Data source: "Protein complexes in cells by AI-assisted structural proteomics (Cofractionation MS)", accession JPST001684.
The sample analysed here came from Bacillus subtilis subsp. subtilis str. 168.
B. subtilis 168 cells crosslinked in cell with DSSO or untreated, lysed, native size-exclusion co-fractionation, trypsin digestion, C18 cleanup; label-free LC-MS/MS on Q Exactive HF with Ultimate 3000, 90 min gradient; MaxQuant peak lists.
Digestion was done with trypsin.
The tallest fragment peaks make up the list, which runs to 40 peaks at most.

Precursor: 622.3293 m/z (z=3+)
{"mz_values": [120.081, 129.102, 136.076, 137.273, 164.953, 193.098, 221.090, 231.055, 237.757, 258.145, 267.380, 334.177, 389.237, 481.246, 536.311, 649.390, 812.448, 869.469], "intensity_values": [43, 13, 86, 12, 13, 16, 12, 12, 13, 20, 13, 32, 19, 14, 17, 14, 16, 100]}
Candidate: YSTAFEALLGYLFLEK
How sure: 90%
Also possible: none close
Formula: C91H133N17O25
Monoisotopic mass: 1863.9659 Da
Share of listed intensity explained: 77%
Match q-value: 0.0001
From protein: Mini-ribonuclease 3 (mrnC, O31418)
Residues the ladder does not order: Y1-L9, L14-K16
Peak labels: y3 +LEK = 389.237, y4 +F = 536.311, y5 +L = 649.390, y6 +Y = 812.448, y7 +G = 869.469, y1-H2O = 129.102, y2-H2O = 258.145, internal-GY-CO = 193.098, internal-GY = 221.090, F immonium = 120.081, Y immonium = 136.076